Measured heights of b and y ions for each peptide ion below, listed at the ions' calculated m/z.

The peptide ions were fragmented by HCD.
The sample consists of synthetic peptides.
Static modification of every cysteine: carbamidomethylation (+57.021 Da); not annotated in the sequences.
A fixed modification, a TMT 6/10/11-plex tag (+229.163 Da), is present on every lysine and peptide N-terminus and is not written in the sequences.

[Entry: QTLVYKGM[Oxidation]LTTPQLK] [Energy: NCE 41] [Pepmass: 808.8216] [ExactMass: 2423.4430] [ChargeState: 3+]
# Peak m/z	Abund %	ion
357.74	5	y4²⁺
358.23	62	b1
376.28	91	y1
459.28	52	b2
489.36	43	y2
572.36	61	b3
596.38	16	b6²⁺
617.42	12	y3
624.89	21	b7²⁺
671.43	53	b4
698.41	5	b8²⁺
714.47	100	y4
754.95	2	b9²⁺
805.47	3	b10²⁺
815.52	26	y5
834.49	18	b5
916.57	10	y6
1029.65	5	y7
1191.75	3	b6
1248.77	2	b7

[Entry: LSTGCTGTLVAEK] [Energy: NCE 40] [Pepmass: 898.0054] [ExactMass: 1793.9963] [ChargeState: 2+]
# Peak m/z	Abund %	ion
343.25	80	b1
376.28	100	y1
430.29	54	b2
505.32	39	y2
531.33	25	b3
576.36	64	y3
588.36	20	b4
675.42	33	y4
748.39	30	b5
788.51	14	y5
849.43	18	b6
889.56	8	y6
906.46	27	b7
946.58	14	y7
1007.50	56	b8
1047.62	7	y8
1120.59	36	b9
1219.66	18	b10
1264.68	5	y10
1419.74	3	b12

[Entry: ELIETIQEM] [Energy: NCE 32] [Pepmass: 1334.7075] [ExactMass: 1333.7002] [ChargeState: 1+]
# Peak m/z	Abund %	ion
359.21	29	b1
472.30	61	b2
585.38	51	b3
714.42	82	b4
815.47	100	b5
928.56	46	b6
1056.61	46	b7
1185.66	29	b8

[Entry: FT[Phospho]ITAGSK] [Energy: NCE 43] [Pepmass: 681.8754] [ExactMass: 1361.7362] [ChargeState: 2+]
# Peak m/z	Abund %	ion
376.28	100	y1
377.24	79	b1
463.31	37	y2
520.33	89	y3
591.37	91	y4
692.41	99	y5
805.50	41	y6

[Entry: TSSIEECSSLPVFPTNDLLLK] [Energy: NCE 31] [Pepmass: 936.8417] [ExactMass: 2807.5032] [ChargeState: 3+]
# Peak m/z	Abund %	ion
376.28	35	y1
489.36	13	y2
571.85	17	y8²⁺
602.44	13	y3
618.37	9	b4
645.39	39	y9²⁺
715.53	13	y4
743.45	52	y11²⁺
747.41	30	b5
876.45	39	b6
1036.48	13	b7
1142.70	100	y8
1210.55	30	b9
1289.77	17	y9
1323.63	57	b10
1485.89	87	y11

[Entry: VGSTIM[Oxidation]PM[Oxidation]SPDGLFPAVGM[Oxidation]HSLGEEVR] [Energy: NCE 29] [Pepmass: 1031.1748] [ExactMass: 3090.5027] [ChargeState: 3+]
# Peak m/z	Abund %	ion
175.12	6	y1
274.19	13	y2
329.24	5	b1
386.26	2	b2
403.23	5	y3
463.74	5	y8²⁺
473.29	3	b3
532.27	1	y4
565.77	6	y10²⁺
574.34	12	b4
589.29	13	y5
615.30	8	y11²⁺
650.82	2	y12²⁺
687.42	44	b5
699.35	43	y13²⁺
702.38	8	y6
772.88	12	y14²⁺
789.41	17	y7
834.46	100	b6
857.93	5	y16²⁺
926.47	14	y8
931.51	2	b7
963.97	4	y18²⁺
1007.49	1	y19²⁺
1078.55	10	b8
1129.53	5	y21²⁺
1130.53	21	y10
1165.58	25	b9
1229.59	6	y11
1300.63	6	y12
1377.66	5	b11
1397.68	53	y13
1434.68	2	b12
1544.75	10	y14
1547.76	5	b13
1694.83	5	b14
1714.86	2	y16
1829.89	1	y17
1862.92	5	b16
1926.94	3	y18

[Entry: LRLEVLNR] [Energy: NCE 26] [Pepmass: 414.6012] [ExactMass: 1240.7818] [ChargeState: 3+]
# Peak m/z	Abund %	ion
175.12	56	y1
201.63	2	y3²⁺
250.18	36	b2²⁺
251.16	4	y4²⁺
289.16	18	y2
306.72	2	b3²⁺
343.25	13	b1
371.24	64	b4²⁺
402.25	67	y3
420.78	47	b5²⁺
477.32	60	b6²⁺
501.31	69	y4
534.34	100	b7²⁺
630.36	22	y5
743.44	18	y6
840.55	4	b5
953.63	4	b6

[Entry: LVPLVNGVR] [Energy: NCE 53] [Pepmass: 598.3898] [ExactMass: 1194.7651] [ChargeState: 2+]
# Peak m/z	Abund %	ion
175.12	57	y1
274.19	4	y2
331.21	9	y3
343.25	100	b1
442.32	72	b2
445.25	4	y4
539.38	6	b3
544.32	4	y5
652.46	10	b4
754.46	4	y7

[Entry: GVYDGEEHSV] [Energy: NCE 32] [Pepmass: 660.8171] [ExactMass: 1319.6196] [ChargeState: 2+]
# Peak m/z	Abund %	ion
205.12	5	y2
287.19	3	b1
342.18	28	y3
386.26	8	b2
471.22	8	y4
549.32	5	b3
558.76	100	b8²⁺
602.28	72	b9²⁺
657.28	9	y6
664.35	37	b4
721.37	8	b5
850.41	35	b6
979.46	94	b7
1116.52	2	b8